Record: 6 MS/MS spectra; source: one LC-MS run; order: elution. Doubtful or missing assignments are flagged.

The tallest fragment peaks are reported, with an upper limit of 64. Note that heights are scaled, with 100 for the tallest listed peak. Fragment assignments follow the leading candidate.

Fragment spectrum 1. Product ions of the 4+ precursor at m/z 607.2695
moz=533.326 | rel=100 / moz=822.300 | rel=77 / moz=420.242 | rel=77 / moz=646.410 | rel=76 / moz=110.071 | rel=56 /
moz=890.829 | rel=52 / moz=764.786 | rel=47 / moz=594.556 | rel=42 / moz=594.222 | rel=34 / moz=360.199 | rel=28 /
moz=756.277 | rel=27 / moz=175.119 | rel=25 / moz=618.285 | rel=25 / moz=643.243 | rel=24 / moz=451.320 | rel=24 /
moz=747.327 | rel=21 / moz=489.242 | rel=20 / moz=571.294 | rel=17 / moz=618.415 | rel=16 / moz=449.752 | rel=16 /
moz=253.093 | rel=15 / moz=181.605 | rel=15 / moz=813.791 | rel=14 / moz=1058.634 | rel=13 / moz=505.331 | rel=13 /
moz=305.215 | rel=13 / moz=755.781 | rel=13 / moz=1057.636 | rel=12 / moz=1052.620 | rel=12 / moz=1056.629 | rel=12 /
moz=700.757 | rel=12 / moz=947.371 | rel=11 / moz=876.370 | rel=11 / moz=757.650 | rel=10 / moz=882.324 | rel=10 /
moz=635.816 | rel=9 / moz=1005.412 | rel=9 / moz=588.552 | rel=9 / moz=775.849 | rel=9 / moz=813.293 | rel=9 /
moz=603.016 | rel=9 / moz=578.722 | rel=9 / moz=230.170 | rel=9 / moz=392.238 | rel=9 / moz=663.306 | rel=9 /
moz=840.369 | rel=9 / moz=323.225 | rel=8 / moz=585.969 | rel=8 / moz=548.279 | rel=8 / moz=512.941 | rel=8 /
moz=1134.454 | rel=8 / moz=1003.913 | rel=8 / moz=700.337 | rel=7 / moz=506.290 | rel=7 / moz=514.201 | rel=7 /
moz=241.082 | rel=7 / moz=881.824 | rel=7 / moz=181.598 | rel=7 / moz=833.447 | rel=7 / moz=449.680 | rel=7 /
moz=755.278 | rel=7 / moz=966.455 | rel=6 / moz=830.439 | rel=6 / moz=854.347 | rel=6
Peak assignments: 175.12 is y_1 +R | 360.20 is y_3 +GQ | 489.24 is y_4 +E | 618.29 is y_5 +E | 747.33 is y_6 +E | 876.37 is y_7 +E | 514.20 is y_8 2+ +E[Cation:Na] | 578.72 is y_9 2+ +E | 643.24 is y_10 2+ +E | 700.76 is y_11 2+ +D | 764.79 is y_12 2+ +Q | 822.30 is y_13 2+ +D | 890.83 is y_14 2+ +H | 594.22 is y_14 3+ | 947.37 is y_15 2+ +I | 1003.91 is y_16 2+ +L | 420.24 is b_1 +[TMTpro]-D | 533.33 is b_2 +L | 646.41 is b_3 +I | 392.24 is b_4 2+ +H | 449.75 is b_5 2+ +D | 571.29 is b_7 2+ +QD | 635.82 is b_8 2+ +E | 700.34 is b_9 2+ +E | 775.85 is b_10 2+ +E[Cation:Na] | 840.37 is b_11 2+ +E | 755.78 is y_12-H2O 2+ | 756.28 is y_12-NH3 2+ | 813.29 is y_13-H2O 2+ | 813.79 is y_13-NH3 2+ | 881.82 is y_14-H2O 2+ | 882.32 is y_14-NH3 2+ | 505.33 is a_2 | 618.42 is a_3 | 603.02 is precursor-NH3 4+ | 253.09 is internal-HD | 110.07 is Imm-H | 305.22 is intact tag | 594.56 is y_14 3+ isotope
Potential peptides:
1. [TMTpro]-DLIHDQDEEEEEEEGQR + a sodium ion in place of a proton (+21.982 Da) (site open)	highly likely

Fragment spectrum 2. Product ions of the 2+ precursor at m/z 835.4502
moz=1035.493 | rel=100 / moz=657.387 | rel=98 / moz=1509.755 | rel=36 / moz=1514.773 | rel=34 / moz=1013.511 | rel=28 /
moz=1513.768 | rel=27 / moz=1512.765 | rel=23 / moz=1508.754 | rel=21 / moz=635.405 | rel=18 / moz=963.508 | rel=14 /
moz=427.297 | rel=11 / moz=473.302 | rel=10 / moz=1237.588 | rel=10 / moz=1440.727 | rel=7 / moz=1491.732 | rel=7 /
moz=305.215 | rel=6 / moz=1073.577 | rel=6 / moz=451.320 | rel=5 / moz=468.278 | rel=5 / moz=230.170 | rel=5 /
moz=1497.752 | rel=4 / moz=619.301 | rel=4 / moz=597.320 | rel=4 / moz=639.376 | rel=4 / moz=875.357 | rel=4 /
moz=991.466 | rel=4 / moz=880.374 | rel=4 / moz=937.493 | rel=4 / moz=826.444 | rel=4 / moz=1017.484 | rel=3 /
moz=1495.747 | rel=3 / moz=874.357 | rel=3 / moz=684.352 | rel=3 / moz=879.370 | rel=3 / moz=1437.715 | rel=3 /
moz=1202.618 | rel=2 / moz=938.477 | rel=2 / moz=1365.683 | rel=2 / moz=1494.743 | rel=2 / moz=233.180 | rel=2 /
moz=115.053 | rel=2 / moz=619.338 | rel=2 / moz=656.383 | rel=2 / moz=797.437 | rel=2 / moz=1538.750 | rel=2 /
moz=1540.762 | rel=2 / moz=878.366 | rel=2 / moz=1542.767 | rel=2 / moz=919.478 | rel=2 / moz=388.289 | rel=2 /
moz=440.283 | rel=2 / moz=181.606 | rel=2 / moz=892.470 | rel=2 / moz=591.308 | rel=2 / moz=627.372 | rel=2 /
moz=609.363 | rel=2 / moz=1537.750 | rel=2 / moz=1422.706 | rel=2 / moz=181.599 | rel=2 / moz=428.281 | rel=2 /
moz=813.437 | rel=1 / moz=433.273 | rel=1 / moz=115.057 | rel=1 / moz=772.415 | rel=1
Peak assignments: 451.32 is y_1 +K[TMTpro] | 635.41 is y_3 +PS | 772.42 is y_4 +D[Cation:Na] | 1073.58 is y_7 +SLT | 1202.62 is y_8 +E | 468.28 is b_1 +[TMTpro]-Y | 597.32 is b_2 +E | 684.35 is b_3 +S | 797.44 is b_4 +L | 1035.49 is b_6 +TD[Cation:Na] | 1017.48 is b_6-H2O | 440.28 is a_1 | 826.44 is precursor-H2O 2+ | 305.22 is intact tag
Potential peptides:
1. [TMTpro]-YESLTDPSK[TMTpro] with a sodium ion in place of a proton (+21.982 Da) (unlocalised)	highly likely

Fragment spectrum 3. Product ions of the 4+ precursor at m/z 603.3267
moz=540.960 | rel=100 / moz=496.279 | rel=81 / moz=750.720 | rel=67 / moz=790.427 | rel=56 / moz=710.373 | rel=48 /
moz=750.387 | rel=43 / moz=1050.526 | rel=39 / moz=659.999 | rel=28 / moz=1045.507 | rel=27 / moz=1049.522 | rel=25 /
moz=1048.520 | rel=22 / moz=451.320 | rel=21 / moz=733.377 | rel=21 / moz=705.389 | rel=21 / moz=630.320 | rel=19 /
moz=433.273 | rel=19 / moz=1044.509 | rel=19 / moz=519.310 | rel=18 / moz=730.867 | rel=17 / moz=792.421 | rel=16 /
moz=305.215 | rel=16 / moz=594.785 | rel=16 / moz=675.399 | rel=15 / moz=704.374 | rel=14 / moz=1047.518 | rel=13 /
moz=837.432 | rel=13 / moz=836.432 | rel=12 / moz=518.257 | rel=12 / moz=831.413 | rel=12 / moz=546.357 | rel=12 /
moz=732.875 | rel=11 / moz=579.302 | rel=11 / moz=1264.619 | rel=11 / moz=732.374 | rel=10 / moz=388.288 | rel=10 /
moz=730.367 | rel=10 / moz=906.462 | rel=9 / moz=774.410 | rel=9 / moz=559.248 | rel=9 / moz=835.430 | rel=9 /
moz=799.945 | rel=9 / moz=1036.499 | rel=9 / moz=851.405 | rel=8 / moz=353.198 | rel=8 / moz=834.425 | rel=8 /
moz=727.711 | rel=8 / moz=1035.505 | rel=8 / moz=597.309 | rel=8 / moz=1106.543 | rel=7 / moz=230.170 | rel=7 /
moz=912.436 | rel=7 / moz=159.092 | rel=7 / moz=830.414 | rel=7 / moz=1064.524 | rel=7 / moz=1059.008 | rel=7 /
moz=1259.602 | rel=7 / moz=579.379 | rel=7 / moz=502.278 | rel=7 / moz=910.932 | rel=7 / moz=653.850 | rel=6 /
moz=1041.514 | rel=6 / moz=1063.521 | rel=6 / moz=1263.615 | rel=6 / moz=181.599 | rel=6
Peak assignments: nothing assigned
Potential peptides: no peptide assigned

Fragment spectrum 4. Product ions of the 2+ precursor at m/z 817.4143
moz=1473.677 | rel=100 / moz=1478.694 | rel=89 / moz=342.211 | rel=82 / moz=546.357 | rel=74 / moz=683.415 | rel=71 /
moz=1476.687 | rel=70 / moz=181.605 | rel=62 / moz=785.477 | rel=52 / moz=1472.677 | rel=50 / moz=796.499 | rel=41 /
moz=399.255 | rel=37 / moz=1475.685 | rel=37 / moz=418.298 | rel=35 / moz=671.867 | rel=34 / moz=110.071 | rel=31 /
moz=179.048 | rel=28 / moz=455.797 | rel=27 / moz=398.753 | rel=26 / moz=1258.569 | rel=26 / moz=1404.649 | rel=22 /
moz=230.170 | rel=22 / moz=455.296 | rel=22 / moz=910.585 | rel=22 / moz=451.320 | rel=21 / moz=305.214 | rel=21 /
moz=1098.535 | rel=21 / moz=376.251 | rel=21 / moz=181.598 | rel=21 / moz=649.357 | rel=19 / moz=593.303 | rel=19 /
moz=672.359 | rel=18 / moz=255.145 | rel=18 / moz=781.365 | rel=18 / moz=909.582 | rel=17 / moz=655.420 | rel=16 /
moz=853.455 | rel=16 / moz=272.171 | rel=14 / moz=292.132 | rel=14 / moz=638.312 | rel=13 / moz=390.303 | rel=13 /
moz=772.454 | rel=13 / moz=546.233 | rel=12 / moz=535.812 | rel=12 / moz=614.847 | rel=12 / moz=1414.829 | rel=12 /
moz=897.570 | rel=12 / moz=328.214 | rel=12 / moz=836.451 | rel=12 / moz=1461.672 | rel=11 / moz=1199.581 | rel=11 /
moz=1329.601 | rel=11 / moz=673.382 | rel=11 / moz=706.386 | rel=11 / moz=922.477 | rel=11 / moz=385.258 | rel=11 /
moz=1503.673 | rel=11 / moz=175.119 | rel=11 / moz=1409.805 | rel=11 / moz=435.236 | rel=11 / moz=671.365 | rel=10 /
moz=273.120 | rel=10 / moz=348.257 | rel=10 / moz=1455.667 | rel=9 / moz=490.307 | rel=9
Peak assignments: 175.12 is y_1 +R | 272.17 is y_2 +P | 435.24 is y_3 +Y | 781.37 is y_6 +SVC[Carbamidomethyl] | 1098.54 is y_9 +GLF | 1258.57 is y_10 +C[Carbamidomethyl] | 376.25 is b_1 +[TMTpro]-A | 593.30 is b_3 +C[Carbamidomethyl]G | 706.39 is b_4 +L | 853.46 is b_5 +F | 1199.58 is b_8 +SVC[Carbamidomethyl] | 255.15 is y_2-NH3 | 922.48 is b_6-H2O | 348.26 is a_1 | 305.21 is intact tag
Potential peptides:
1. [TMTpro]-AC[Carbamidomethyl]GLFSVC[Carbamidomethyl]YPR	highly likely
Precursor mass error: +3.9 ppm
Peptide ends: one end was not made by the enzyme

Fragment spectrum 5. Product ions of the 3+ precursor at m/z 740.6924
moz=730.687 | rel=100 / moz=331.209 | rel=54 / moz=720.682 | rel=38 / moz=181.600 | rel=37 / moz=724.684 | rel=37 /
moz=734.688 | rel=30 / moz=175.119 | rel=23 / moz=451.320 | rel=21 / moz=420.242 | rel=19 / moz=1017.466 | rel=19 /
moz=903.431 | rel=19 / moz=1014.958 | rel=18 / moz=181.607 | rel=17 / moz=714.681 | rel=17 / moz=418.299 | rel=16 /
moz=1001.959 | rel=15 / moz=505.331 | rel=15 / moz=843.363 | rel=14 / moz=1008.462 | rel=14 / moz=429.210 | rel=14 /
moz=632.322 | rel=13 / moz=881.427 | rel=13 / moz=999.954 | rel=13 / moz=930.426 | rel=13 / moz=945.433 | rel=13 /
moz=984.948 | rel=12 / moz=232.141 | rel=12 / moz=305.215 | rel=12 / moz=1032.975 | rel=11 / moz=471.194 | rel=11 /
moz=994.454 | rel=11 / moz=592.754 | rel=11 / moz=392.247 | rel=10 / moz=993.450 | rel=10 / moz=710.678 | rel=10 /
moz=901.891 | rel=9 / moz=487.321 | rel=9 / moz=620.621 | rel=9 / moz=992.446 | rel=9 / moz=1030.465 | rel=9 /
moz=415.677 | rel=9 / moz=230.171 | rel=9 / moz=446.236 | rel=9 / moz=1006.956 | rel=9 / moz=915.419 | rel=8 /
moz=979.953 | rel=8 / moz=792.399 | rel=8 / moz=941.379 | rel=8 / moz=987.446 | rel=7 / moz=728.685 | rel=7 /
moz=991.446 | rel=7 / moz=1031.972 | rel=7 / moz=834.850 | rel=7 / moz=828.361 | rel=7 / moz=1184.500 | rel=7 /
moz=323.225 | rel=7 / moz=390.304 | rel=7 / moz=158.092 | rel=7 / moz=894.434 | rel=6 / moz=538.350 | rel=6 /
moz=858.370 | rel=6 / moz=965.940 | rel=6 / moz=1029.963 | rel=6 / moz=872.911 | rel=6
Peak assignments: 175.12 is y_1 +R | 232.14 is y_2 +G | 331.21 is y_3 +V | 446.24 is y_4 +D | 792.40 is y_7 +FAQ | 1184.50 is y_10 +PQE[Cation:Ca] | 592.75 is y_10 2+ | 858.37 is y_15 2+ | 901.89 is y_16 2+ +S | 418.30 is b_1 +[TMTpro]-L | 505.33 is b_2 +S | 158.09 is y_1-NH3 | 429.21 is y_4-NH3 | 941.38 is y_8-H2O | 471.19 is y_8-H2O 2+ | 487.32 is b_2-H2O | 390.30 is a_1 | 734.69 is precursor-H2O 3+ | 305.22 is intact tag
Potential peptides:
1. [TMTpro]-LSPPYSSPQEFAQDVGR + a calcium ion in place of two protons (+37.947 Da) (site open)	highly likely

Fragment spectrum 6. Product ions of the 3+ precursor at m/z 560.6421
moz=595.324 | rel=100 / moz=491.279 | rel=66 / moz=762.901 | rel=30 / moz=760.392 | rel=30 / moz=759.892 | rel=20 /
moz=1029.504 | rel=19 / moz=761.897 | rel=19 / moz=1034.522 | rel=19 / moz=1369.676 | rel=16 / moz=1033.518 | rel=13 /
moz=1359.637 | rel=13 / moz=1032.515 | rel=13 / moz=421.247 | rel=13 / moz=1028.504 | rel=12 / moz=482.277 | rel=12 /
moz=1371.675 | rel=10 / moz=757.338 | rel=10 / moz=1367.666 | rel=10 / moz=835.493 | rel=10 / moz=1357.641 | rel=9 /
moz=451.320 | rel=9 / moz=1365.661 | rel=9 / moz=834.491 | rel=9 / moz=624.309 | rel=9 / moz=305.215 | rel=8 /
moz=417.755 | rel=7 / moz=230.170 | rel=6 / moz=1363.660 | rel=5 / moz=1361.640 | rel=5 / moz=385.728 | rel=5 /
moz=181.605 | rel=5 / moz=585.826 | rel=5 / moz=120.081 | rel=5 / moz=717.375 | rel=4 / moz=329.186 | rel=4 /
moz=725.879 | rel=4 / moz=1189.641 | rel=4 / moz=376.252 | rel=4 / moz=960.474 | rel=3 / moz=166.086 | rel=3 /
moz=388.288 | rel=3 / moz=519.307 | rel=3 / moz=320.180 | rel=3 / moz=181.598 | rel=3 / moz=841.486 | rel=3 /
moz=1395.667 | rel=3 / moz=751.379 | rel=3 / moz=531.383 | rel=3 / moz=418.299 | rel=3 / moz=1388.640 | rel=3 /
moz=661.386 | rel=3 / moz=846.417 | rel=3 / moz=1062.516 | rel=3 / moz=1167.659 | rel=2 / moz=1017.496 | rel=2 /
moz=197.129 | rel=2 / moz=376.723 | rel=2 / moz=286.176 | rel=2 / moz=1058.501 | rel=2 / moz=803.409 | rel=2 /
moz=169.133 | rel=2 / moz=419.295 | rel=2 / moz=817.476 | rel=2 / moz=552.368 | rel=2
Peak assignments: nothing assigned
Potential peptides: not identified

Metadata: Species: Mus musculus. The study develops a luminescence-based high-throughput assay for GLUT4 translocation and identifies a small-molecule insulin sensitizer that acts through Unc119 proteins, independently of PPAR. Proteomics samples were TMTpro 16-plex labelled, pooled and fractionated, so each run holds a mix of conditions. Reduction, alkylation, SP3 cleanup, trypsin/Lys-C digestion, TMTpro-16plex labelling, pooling, basic pH reverse-phase fractionation (24 fractions, 12 analysed), stage-tip desalting, LC-MS/MS on Orbitrap Eclipse. Sample conditions: multiplex: pooled TMTpro-16plex channels of mixed experimental conditions. Protein digestion was performed with trypsin. Instrument = Orbitrap Eclipse; fragmentation = HCD.